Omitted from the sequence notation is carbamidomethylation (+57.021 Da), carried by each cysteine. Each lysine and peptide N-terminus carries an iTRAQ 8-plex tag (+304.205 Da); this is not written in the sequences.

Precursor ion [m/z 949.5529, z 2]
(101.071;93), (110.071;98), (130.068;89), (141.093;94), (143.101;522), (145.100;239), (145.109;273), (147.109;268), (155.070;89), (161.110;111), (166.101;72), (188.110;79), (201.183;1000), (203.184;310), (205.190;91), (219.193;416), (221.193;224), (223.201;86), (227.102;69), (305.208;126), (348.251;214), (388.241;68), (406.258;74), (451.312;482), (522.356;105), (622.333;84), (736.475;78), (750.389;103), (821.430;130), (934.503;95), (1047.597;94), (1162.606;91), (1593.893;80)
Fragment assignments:
y1	451.312
b5	821.430
intact tag	305.208
y2	522.356
b4	750.389
b6	934.503
b7	1047.597
imm. Q	101.071
b8	1162.606
b3	622.333
y4	736.475
b1	406.258
Possible identities:
- TSEQALLDTIAK (99%)
Bond coverage: 9 of 11 | Protein's organism: Drosophila melanogaster | Neutral mass: 1897.091 Da

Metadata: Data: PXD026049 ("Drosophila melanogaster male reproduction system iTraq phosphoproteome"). Taxonomy: Drosophila melanogaster. The study asks how Wolbachia (wMel) infection changes the phosphoproteome of the male reproductive system of Drosophila melanogaster, in relation to spermatogenesis. Male reproductive systems from Wolbachia-infected flies and uninfected (Wolbachia-free) flies were compared in three biological replicates each using iTRAQ labelling and phosphopeptide enrichment. Sample details: material: male reproductive system (testis, accessory gland, ejaculatory duct, ejaculatory bulb); extract: TiO2 phosphopeptide enrichment; mixed conditions: Wolbachia wMel-infected and uninfected males, 3 replicates each. The enzyme used for digestion was trypsin. Run on Q Exactive HF, fragmented with HCD.